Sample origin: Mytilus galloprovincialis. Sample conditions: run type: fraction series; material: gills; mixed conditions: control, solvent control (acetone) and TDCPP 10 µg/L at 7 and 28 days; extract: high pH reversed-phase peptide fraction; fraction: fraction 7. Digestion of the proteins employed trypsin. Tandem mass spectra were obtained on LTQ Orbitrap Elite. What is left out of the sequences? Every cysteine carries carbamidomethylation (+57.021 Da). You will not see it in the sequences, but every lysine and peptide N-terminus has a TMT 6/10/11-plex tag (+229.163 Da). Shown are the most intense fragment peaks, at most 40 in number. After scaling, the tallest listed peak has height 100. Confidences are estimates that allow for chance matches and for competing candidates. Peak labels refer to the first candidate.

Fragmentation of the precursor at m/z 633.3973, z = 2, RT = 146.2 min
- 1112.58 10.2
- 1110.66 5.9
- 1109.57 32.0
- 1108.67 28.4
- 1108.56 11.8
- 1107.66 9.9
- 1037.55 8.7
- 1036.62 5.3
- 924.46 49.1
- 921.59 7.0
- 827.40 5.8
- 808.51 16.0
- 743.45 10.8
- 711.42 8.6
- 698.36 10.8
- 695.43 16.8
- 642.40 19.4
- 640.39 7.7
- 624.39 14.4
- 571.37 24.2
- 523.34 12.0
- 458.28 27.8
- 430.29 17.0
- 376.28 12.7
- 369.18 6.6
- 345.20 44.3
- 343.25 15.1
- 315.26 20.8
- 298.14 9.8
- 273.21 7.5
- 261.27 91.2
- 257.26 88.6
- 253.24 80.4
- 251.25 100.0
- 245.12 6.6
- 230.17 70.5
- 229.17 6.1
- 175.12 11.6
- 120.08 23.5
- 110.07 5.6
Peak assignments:
mz,ion
376.28,y1 +K
523.34,y2 +F
624.39,y3 +T
695.43,y4 +A
808.51,y5 +L
921.59,y6 +I
345.20,b1 +D
458.28,b2 +I
571.37,b3 +L
642.40,b4 +A
743.45,b5 +T
430.29,a2
120.08,Imm-F
230.17,intact tag
Call: DILATFK - 0.99
PTMs: only the fixed ones | Formula: C54[13C]8H102N10[15N]2O15 | Theoretical neutral mass: 1264.7797 Da | Error: +0.3 ppm | Backbone bonds with an ion: 6 of 6 | Species: Mytilus galloprovincialis | Neutral mass: 1264.780 Da | Stretches of unproven order: none
Likely also present: LPEAAFFSR (2+, m/z 633.86): y1 175.12, b4 640.39, y6 698.36, b5 711.42, y7 827.40, y8 924.46